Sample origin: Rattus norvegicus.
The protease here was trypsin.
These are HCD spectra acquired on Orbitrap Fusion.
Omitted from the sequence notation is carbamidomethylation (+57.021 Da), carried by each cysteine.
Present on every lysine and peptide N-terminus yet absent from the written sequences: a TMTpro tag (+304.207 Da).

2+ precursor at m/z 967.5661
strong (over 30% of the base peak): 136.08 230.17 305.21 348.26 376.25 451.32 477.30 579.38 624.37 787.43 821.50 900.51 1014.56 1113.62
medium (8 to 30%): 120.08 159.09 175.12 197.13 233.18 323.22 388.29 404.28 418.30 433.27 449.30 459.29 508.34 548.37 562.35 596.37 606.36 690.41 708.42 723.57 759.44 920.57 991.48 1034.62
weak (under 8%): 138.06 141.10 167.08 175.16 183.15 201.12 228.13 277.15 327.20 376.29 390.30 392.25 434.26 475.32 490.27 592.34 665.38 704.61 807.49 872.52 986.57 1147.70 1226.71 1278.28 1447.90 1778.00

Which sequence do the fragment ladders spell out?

The 2+ precursor at m/z 967.5661 corresponds to a neutral mass of 1933.118 Da.

y series, reading in from the C-terminus, initial value water plus a proton (19.018):
y1 451.32: +432.30 = K(+304.21)
y2 579.38: +128.06 = Q
y3 708.42: +129.04 = E
y4 821.50: +113.08 = L/I
y5 920.57: +99.07 = V
y6 1034.62: +114.05 = N
y7 1147.70: +113.08 = L/I
What remains between the final y ion and the whole peptide (MH+)? 786.42 = a gap, left open

For the b series, read from the N-terminus and start from a proton (1.007):
b1 376.25: +375.24 = A with the terminal +304.21
b2 477.30: +101.05 = T
b3 624.37: +147.07 = F
b4 787.43: +163.06 = Y
b5 900.51: +113.08 = L/I
b6 1014.56: +114.05 = N
b7 1113.62: +99.06 = V
b8 1226.71: +113.09 = L/I
What remains between the final b ion and the whole peptide (MH+, less water)? 689.40 = a gap, left open

Match = ATFYLNVLEQK, mass (calc.) = 1933.117 Da. The masses do not tell L from I, so that choice is not read from the ladders.

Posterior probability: 0.99
Peak identities:
mz,ion
120.08,Imm-F
136.08,Imm-Y
228.13,int(LN)
277.15,int(YL)
305.21,whole tag
327.20,int(LNV)
348.26,a1
376.25,b1
449.30,a2
451.32,y1
459.29,b2-H2O
477.30,b2
490.27,int(YLNV)
562.35,y2-NH3
579.38,y2
596.37,a3
606.36,b3-H2O
624.37,b3
690.41,y3-H2O
708.42,y3
759.44,a4
787.43,b4
821.50,y4
872.52,a5
900.51,b5
920.57,y5
986.57,a6
1014.56,b6
1034.62,y6
1113.62,b7
1147.70,y7
1226.71,b8